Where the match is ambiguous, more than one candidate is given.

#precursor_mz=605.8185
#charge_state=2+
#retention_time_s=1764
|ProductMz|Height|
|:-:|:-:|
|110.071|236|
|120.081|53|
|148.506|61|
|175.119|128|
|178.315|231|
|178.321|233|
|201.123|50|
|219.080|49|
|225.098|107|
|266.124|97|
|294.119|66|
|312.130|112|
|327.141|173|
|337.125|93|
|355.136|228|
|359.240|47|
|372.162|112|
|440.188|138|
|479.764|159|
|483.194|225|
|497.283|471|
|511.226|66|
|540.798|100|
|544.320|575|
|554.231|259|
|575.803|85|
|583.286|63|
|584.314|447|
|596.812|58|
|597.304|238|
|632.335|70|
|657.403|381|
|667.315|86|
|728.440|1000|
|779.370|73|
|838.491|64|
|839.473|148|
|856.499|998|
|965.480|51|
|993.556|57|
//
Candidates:
1) [Carbamyl]-SSHQAIGQLAR - 85%
Mods: carbamylation on the N-terminus; Share of listed intensity explained: 73%; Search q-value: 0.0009
What each peak is:
  728.440 y7+
  856.499 y8+
  544.320 y5+
  497.283 y9++
  657.403 y6+
  554.231 b5+
  597.304 precursor-NH3++
  110.071 immonium H
  355.136 b3+
  483.194 b4+
  327.141 a3+
  839.473 y8-NH3+
  175.119 y1+
  225.098 int SH
  540.798 y10++
  266.124 int HQ
  337.125 b3-H2O+
  667.315 b6+
  596.812 precursor-H2O++
  993.556 y9+
  965.480 b9+
  359.240 y3+

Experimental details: The sample: organism: Homo sapiens; method: Orbitrap Fusion Lumos, trypsin digest, EThcD. The enzyme used for digestion was trypsin. Peptide fragmentation: HCD.